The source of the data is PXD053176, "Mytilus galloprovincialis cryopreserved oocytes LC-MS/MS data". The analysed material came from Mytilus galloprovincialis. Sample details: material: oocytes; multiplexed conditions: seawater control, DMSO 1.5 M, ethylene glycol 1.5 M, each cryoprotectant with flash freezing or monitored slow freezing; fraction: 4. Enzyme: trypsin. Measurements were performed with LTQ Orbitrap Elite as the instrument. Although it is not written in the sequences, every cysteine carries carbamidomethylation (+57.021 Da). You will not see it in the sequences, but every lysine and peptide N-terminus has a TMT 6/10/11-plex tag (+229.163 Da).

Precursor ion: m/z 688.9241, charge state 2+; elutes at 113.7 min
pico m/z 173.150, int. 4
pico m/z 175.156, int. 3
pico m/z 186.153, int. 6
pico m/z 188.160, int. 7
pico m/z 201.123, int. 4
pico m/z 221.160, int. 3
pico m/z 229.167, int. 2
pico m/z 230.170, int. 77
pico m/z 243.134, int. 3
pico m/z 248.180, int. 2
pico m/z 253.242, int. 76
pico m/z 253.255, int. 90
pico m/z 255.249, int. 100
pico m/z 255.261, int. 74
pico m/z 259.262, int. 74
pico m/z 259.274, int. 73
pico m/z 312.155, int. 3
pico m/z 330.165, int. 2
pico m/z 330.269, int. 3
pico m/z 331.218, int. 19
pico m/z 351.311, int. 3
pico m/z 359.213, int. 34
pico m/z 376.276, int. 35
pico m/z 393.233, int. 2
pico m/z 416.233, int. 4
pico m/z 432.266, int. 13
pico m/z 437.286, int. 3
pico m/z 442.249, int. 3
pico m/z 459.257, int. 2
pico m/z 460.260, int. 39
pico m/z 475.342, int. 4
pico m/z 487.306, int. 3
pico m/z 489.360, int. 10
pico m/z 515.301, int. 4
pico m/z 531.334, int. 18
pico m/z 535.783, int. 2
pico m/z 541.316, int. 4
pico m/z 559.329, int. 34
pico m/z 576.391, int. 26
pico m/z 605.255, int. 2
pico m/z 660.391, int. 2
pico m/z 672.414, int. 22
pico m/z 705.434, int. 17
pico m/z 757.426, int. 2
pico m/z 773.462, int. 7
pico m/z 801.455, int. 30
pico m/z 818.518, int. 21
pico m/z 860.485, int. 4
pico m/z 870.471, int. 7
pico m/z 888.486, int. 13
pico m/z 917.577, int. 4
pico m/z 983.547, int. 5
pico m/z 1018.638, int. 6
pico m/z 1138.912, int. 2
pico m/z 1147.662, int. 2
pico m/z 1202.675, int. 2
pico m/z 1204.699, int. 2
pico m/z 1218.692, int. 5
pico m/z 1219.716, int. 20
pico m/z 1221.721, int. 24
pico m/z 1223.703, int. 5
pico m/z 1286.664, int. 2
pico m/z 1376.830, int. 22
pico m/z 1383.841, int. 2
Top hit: ETVLESIK, near certain
Mods: only the fixed ones | Theoretical neutral mass: 1375.8328 Da | Mass error: +0.6 ppm | Matched intensity: 40% | Cleavages seen: 7 of 7 | Measured neutral mass: 1375.834 Da
Fragment matches:
pico m/z 173.150, int. 4 (none)
pico m/z 175.156, int. 3 (none)
pico m/z 186.153, int. 6 (none)
pico m/z 188.160, int. 7 (none)
pico m/z 201.123, int. 4 (none)
pico m/z 221.160, int. 3 (none)
pico m/z 229.167, int. 2 (none)
pico m/z 230.170, int. 77 (intact tag)
pico m/z 243.134, int. 3 (none)
pico m/z 248.180, int. 2 (none)
pico m/z 253.242, int. 76 (none)
pico m/z 253.255, int. 90 (none)
pico m/z 255.249, int. 100 (none)
pico m/z 255.261, int. 74 (none)
pico m/z 259.262, int. 74 (none)
pico m/z 259.274, int. 73 (none)
pico m/z 312.155, int. 3 (int. LES-18)
pico m/z 330.165, int. 2 (int. LES)
pico m/z 330.269, int. 3 (none)
pico m/z 331.218, int. 19 (a1)
pico m/z 351.311, int. 3 (none)
pico m/z 359.213, int. 34 (b1)
pico m/z 376.276, int. 35 (y1)
pico m/z 393.233, int. 2 (none)
pico m/z 416.233, int. 4 (none)
pico m/z 432.266, int. 13 (a2)
pico m/z 437.286, int. 3 (none)
pico m/z 442.249, int. 3 (b2-18)
pico m/z 459.257, int. 2 (none)
pico m/z 460.260, int. 39 (b2)
pico m/z 475.342, int. 4 (none)
pico m/z 487.306, int. 3 (none)
pico m/z 489.360, int. 10 (y2)
pico m/z 515.301, int. 4 (none)
pico m/z 531.334, int. 18 (a3)
pico m/z 535.783, int. 2 (none)
pico m/z 541.316, int. 4 (b3-18)
pico m/z 559.329, int. 34 (b3)
pico m/z 576.391, int. 26 (y3)
pico m/z 605.255, int. 2 (none)
pico m/z 660.391, int. 2 (none)
pico m/z 672.414, int. 22 (b4)
pico m/z 705.434, int. 17 (y4)
pico m/z 757.426, int. 2 (none)
pico m/z 773.462, int. 7 (a5)
pico m/z 801.455, int. 30 (b5)
pico m/z 818.518, int. 21 (y5)
pico m/z 860.485, int. 4 (none)
pico m/z 870.471, int. 7 (b6-18)
pico m/z 888.486, int. 13 (b6)
pico m/z 917.577, int. 4 (none)
pico m/z 983.547, int. 5 (none)
pico m/z 1018.638, int. 6 (y7)
pico m/z 1138.912, int. 2 (none)
pico m/z 1147.662, int. 2 (none)
pico m/z 1202.675, int. 2 (none)
pico m/z 1204.699, int. 2 (none)
pico m/z 1218.692, int. 5 (none)
pico m/z 1219.716, int. 20 (none)
pico m/z 1221.721, int. 24 (none)
pico m/z 1223.703, int. 5 (none)
pico m/z 1286.664, int. 2 (none)
pico m/z 1376.830, int. 22 (none)
pico m/z 1383.841, int. 2 (none)